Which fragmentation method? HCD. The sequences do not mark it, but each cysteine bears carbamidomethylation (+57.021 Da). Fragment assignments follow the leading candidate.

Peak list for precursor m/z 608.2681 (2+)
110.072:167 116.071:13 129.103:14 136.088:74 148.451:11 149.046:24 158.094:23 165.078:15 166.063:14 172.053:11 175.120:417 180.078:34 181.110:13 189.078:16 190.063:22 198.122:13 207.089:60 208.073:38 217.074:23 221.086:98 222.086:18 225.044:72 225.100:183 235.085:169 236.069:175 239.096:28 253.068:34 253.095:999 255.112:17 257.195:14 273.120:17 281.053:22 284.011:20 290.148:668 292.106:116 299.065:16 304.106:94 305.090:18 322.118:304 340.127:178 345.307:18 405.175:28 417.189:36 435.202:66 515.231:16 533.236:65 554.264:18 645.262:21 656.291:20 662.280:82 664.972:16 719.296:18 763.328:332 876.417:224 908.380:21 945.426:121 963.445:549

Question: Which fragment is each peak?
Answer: y1 (175.120) | y2 (290.148) | y3 (405.175) | y4 (533.236) | y5 (662.280) | y6 (763.328) | y7 (876.417) | y8 (963.445) | b2 (253.095) | b3 (340.127) | b5 (554.264) | y1-NH3 (158.094) | y2-NH3 (273.120) | y8-H2O (945.426) | b2-H2O (235.085) | b3-H2O (322.118) | b4-H2O (435.202) | b8-H2O (908.380) | a2 (225.100) | immonium H (110.072)

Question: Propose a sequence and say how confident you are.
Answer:
  DHSLTEQDDR	99%

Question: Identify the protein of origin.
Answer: Formin-1 (FMN1, Q68DA7), residues 683 to 692.

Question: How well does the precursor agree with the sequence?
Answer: m/z calculated: 608.2655. Resulting error: +4.3 ppm.

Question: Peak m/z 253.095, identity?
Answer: That's b2 at m/z 253.095, in other words the first 2 residues (DH), charge 1+.

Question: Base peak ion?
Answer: The annotation at m/z 253.095 is b2, which stands for the first 2 residues (DH), charge 1+.